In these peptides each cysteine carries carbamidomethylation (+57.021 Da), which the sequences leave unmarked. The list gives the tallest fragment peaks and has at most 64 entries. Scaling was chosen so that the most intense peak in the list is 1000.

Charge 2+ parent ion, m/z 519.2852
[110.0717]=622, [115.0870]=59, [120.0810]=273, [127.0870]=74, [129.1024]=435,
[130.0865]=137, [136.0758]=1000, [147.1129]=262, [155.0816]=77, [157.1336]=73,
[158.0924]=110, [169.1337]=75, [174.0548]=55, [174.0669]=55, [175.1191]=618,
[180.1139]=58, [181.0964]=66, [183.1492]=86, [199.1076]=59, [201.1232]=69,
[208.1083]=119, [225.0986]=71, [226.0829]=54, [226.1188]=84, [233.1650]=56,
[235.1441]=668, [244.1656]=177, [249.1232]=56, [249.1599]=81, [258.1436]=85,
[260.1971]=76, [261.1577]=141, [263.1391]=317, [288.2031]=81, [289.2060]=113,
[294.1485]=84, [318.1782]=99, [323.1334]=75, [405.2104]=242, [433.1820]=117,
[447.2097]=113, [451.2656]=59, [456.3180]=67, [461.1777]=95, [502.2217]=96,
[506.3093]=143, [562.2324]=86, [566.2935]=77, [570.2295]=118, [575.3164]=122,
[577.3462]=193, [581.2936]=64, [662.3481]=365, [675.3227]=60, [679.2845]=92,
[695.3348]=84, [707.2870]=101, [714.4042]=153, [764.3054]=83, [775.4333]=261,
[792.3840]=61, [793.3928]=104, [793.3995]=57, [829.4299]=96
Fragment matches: y1 147.11, y2 261.16, y3 318.18, y4 405.21, y6 575.32, y7 662.35, y8 775.43, b2 263.14, y1-H2O 129.10, y1-NH3 130.09, a2 235.14, int(ISG) 258.14, imm Y 136.08
Top hit: VYISGISGNK (99%)
Formula: C46H76N12O15
Theoretical neutral mass: 1036.5553 Da
Mass error: +0.5 ppm
Matched intensity: 42%
Cleavages seen: 7 of 9
Observed mass: 1036.556 Da
Order taken from the database: V1-Y2, G5-I6

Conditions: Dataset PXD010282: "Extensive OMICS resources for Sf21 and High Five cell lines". The study covers Spodoptera frugiperda and Trichoplusia ni. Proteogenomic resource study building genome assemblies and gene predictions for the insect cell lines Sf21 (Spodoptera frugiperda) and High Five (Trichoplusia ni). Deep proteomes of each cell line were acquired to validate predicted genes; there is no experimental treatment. Experimental condition: strain: Sf21; material: cells; extract: tryptic peptides, high pH reversed-phase prefractionated; method: MaxQuant Andromeda peak list, HCD FTMS. Digestion: trypsin. Processing: isotope clusters collapsed and converted to charge 1; other peaks left as measured.